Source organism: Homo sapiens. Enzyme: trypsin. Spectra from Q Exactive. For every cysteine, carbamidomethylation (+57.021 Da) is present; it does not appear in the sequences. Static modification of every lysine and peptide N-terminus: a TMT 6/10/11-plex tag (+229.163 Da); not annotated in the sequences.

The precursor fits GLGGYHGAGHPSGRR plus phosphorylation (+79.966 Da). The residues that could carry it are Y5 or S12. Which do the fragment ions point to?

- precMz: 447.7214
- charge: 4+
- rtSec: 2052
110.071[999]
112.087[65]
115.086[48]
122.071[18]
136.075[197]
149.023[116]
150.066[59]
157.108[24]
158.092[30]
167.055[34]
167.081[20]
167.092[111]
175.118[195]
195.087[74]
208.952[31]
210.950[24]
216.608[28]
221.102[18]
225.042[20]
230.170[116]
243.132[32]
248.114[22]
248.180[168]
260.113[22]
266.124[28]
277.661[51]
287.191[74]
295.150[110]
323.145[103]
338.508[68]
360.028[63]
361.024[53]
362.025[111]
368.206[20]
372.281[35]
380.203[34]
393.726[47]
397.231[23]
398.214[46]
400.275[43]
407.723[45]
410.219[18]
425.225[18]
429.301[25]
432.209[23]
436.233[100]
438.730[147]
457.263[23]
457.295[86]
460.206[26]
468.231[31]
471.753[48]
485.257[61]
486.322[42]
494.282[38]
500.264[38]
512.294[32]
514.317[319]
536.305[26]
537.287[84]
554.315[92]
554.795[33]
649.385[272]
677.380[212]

The site of modification is S12; the peptide is GLGGYHGAGHPS(+79.97)GRR. The ions b7++ at 436.233, b8++ at 471.753 and b5 at 677.380 fit S12 and not Y5.

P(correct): 0.99
Peak labels:
* 110.071 = imm. H
* 112.087 = imm. R-NH3
* 136.075 = imm. Y
* 157.108 = y1-H2O
* 158.092 = y1-NH3
* 167.092 = int HG-CO
* 175.118 = y1
* 195.087 = int HG
* 230.170 = cleaved tag
* 266.124 = int HGA
* 277.661 = y5-H3PO4++
* 287.191 = b1
* 323.145 = int HGAG
* 372.281 = a2
* 400.275 = b2
* 407.723 = b6++
* 410.219 = y8-H3PO4++
* 429.301 = a3
* 436.233 = b7++
* 438.730 = y9-H3PO4++
* 457.263 = y4-H3PO4
* 457.295 = b3
* 471.753 = b8++
* 486.322 = a4
* 500.264 = b9++
* 514.317 = b4
* 554.315 = y5-H3PO4
* 649.385 = a5
* 677.380 = b5